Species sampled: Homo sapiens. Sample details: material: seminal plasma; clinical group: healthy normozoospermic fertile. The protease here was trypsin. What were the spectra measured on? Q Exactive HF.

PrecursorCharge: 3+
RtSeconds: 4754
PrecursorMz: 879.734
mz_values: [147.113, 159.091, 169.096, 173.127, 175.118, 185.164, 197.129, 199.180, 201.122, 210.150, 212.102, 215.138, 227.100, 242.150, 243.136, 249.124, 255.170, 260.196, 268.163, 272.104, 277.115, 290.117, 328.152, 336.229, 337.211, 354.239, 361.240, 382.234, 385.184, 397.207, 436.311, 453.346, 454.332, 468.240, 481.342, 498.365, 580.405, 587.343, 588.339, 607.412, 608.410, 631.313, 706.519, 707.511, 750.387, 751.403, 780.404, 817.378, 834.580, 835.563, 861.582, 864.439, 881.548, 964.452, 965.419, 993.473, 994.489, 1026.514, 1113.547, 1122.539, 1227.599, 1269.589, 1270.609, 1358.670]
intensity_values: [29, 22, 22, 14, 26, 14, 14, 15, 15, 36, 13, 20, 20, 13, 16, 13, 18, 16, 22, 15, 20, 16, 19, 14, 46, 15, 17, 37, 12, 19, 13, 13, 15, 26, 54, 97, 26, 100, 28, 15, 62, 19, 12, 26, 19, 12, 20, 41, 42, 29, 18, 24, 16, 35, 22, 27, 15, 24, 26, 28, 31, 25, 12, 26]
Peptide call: PAVEAYGEFLC(cam)MFEENYPETLK, 99%
Chemical formula: C120H173N25O38S2
Calculated monoisotopic mass: 2636.1815 Da
Bond coverage: 15 of 21
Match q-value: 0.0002
Protein match: SEC14-like protein 2 (SEC14L2, O76054)
Location: 166-187
Measured neutral mass: 2636.180 Da
Residues whose order the peaks leave open: P1-A2, G7-E8, L10-M12, N16-Y17, P18-E19
Fragment assignments: y1 (147.113), b2 (169.096), y2 (260.196), b3 (268.163), int PET (328.152), y3 (361.240), b4 (397.207), b5 (468.240), y5 (587.343), b6 (631.313), b8 (817.378), y7 (864.439), b9 (964.452), y8 (993.473), y9 (1122.539), y10 (1269.589)